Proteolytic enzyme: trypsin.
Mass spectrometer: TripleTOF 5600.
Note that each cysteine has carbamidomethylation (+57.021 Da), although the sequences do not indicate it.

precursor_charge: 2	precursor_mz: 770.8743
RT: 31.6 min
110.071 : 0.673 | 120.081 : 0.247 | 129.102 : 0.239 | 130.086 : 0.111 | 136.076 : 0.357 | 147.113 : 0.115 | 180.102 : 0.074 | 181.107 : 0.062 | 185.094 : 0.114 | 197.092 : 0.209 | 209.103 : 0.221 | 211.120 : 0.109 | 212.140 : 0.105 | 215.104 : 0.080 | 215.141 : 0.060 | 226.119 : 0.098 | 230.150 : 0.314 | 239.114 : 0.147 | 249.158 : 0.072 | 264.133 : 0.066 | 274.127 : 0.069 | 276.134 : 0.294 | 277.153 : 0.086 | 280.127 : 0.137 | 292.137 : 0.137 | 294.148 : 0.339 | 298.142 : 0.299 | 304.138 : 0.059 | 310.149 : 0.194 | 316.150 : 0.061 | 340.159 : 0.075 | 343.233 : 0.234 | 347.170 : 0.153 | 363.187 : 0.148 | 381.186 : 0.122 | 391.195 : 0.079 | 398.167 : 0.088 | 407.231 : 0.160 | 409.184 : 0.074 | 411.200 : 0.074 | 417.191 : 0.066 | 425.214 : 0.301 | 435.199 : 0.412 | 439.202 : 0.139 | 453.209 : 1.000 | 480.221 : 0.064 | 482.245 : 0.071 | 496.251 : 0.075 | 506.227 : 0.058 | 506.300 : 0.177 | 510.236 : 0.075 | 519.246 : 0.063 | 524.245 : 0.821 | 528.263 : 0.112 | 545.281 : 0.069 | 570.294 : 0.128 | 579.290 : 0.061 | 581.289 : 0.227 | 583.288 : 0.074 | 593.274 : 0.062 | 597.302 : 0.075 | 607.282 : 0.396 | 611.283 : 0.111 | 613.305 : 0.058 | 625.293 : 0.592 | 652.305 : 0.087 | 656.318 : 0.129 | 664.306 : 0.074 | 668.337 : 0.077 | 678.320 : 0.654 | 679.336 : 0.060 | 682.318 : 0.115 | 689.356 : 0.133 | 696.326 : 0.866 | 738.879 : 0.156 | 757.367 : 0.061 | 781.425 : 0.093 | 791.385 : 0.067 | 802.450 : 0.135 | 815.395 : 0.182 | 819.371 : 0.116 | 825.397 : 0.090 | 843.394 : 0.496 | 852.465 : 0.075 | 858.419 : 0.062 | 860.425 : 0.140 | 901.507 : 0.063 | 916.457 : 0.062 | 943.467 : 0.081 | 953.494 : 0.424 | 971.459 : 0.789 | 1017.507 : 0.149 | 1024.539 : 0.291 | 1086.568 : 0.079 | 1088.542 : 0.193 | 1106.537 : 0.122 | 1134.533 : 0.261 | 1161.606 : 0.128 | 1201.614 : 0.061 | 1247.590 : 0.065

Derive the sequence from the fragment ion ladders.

Converting the precursor at m/z 770.8743 (2+) to neutral mass gives 1539.734 Da.

From a start of water plus a proton (19.018), the y ions read from the C-terminal end:
y1 147.113: +128.095 = K
y2 294.148: +147.035 = M(+15.99)
y3 407.231: +113.083 = L/I
y4 570.294: +163.063 = Y
y 916.457: +346.163 = an open gap
y 1017.507: +101.050 = T
y 1088.542: +71.035 = A
Between the last y ion and the whole peptide (MH+): 452.20 = an open gap

In the b series, reading runs from the N-terminus and begins at a proton (1.007):
b2 215.104: +214.097 = a gap (could be D + V, in either order)
b3 316.150: +101.046 = T
b4 453.209: +137.059 = H
b5 524.245: +71.036 = A
b6 625.293: +101.048 = T
b7 696.326: +71.033 = A
b8 843.394: +147.068 = F
b9 971.459: +128.065 = Q

Together the steps give <gap 214.097>THATAFQYLM[+15.9949]K, with each open stretch written as its mass. L stands for leucine or isoleucine, which have the same mass.

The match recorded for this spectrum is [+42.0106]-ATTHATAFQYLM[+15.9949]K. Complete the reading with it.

Gap 214.097 -> [+42.0106]-AT (214.095)
Peptide mass: 1539.739 Da (calculated).

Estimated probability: 0.99
Assignments: imm(H) (110.071), imm(F) (120.081), y1-H2O (129.102), y1-NH3 (130.086), imm(Y) (136.076), y1 (147.113), internal HA-CO (181.107), b2-H2O (197.092), internal HA (209.103), internal TH-CO (211.120), b2 (215.104), y2-CH4SO (230.150), internal TH (239.114), internal YL-CO (249.158), internal FQ (276.134), internal YL (277.153), y2 (294.148), b3-H2O (298.142), internal THA (310.149), b3 (316.150), internal TTH (340.159), y3-CH4SO (343.233), internal AFQ (347.170), internal HATA (381.186), internal ATAF (391.195), y3 (407.231), internal TTHA (411.200), a4 (425.214), b4-H2O (435.199), b4 (453.209), a5 (496.251), y4-CH4SO (506.300), internal AFQY (510.236), b5 (524.245), y4 (570.294), a6 (597.302), b6-H2O (607.282), y10++ (613.305), b6 (625.293), a7 (668.337), b7-H2O (678.320), b7 (696.326), p-CH4SO++ (738.879), y6-CH4SO (781.425), b8-H2O (825.397), b8 (843.394), y7-CH4SO (852.465), y7 (916.457), a9 (943.467), b9 (971.459), y8 (1017.507), y9-CH4SO (1024.539), y9 (1088.542), y10-CH4SO (1161.606)